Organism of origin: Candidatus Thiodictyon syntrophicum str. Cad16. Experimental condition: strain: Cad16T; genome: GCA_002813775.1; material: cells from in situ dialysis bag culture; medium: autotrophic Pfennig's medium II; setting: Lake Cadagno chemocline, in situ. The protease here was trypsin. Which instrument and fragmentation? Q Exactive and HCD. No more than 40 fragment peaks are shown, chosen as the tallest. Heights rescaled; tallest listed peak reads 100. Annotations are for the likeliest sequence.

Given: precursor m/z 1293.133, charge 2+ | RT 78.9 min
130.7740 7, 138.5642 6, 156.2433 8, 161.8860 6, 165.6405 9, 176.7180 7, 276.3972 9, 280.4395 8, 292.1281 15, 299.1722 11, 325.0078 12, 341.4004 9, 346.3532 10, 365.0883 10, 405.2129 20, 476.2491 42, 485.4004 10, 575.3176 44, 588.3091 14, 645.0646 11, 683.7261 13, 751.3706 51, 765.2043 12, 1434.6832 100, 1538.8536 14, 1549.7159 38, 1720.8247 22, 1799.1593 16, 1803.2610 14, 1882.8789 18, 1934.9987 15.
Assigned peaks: 292.1281 is internal-YQ, 299.1722 is internal-QAV, 405.2129 is b3, 476.2491 is b4, 575.3176 is b5, 588.3091 is y5, 751.3706 is y6, 1434.6832 is y13, 1549.7159 is y14, 1882.8789 is y17
Best candidate: LYQAVQYGLDPATGEIDYGQVER
Probability: 90%
Molecular formula: C115H173N29O39
Calculated mass: 2584.2445 Da
Explained intensity: 61%
Bond coverage: 8 of 22
Protein's organism: Candidatus Thiodictyon
Observed mass: 2584.251 Da
Order not fixed by the main ion series: L1-Q3, Y7-L9, P11-D17, G19-R23